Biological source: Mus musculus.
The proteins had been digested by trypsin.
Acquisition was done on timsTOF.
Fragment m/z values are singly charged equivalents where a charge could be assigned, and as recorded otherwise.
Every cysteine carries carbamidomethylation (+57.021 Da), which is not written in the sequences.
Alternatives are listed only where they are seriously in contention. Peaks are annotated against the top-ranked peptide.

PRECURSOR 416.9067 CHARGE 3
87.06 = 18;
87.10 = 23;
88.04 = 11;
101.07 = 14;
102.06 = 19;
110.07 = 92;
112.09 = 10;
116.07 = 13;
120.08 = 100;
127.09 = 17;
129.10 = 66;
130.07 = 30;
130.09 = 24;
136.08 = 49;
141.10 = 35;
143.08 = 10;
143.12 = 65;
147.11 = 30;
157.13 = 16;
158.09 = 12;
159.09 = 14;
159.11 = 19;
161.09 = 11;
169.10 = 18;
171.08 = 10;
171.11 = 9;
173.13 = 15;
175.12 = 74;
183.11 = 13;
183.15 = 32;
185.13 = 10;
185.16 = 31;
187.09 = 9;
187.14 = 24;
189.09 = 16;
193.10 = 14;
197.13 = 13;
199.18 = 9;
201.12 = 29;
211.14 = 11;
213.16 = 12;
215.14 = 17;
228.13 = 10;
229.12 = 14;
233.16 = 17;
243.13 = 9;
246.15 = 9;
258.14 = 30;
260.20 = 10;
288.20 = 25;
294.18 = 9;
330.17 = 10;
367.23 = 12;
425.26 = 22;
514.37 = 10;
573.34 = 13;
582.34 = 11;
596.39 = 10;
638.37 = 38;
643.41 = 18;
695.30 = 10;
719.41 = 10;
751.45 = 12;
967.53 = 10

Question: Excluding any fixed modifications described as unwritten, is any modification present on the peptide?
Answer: No modifications to list.

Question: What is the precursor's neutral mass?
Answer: 1247.698 Da, which is the difference m/z − 1.00728 multiplied by 3.

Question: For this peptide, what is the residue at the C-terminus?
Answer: It is arginine (R).

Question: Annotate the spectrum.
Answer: {"y1 +R": 175.12, "y2 +L": 288.20, "y3 +H": 425.26, "y5 +NV": 638.37, "y6 +I": 751.45, "y8 +DT": 967.53, "b2 +AP": 169.10, "y1-NH3": 158.09, "a2": 141.10, "LDT internal": 330.17, "Imm-N": 87.06, "Imm-D": 88.04, "Imm-H": 110.07, "Imm-R-NH3": 112.09}

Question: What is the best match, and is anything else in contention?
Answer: APLDTINVHLR [99%]

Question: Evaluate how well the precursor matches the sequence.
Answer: A theoretical m/z of 416.9068 puts the error at -0.3 ppm.

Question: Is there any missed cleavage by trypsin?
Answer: None were missed.

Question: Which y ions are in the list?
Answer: y1, y2, y3, y5, y6 and y8.

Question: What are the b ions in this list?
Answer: b2.